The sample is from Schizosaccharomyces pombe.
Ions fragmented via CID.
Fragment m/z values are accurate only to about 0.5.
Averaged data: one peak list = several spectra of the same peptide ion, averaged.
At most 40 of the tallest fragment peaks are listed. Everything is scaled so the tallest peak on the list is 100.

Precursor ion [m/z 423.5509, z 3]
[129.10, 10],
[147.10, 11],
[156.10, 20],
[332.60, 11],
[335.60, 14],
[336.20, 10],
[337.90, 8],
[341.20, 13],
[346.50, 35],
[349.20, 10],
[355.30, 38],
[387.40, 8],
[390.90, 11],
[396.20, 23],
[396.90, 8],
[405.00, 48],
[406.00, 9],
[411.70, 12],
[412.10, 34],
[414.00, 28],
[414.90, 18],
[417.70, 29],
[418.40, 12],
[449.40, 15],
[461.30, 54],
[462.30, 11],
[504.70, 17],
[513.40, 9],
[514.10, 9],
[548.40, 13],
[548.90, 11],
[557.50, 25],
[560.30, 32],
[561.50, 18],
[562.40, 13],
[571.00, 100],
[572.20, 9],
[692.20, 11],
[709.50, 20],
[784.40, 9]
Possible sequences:
  KNEISHVFSAH	high
Monoisotopic mass: 1267.6309 Da | Matched intensity: 59% | Bonds covered: 8 of 10 | Protein match: Probable electron transfer flavoprotein subunit alpha, mitochondrial (SPAC27D7.06, P78790) | Stretches of unproven order: F8-A10
Peaks accounted for: 156.10 = y1 | 346.50 = b6-H2O^2+ | 349.20 = y6^2+ | 355.30 = b6^2+ | 405.00 = b7^2+ | 417.70 = precursor-H2O^3+ | 449.40 = y8^2+ | 461.30 = y4 | 462.30 = y4 iso1 | 514.10 = y9^2+ | 548.40 = b10-H2O^2+ | 557.50 = b10^2+ | 560.30 = y5 | 571.00 = y10^2+ | 709.50 = b6 | 784.40 = y7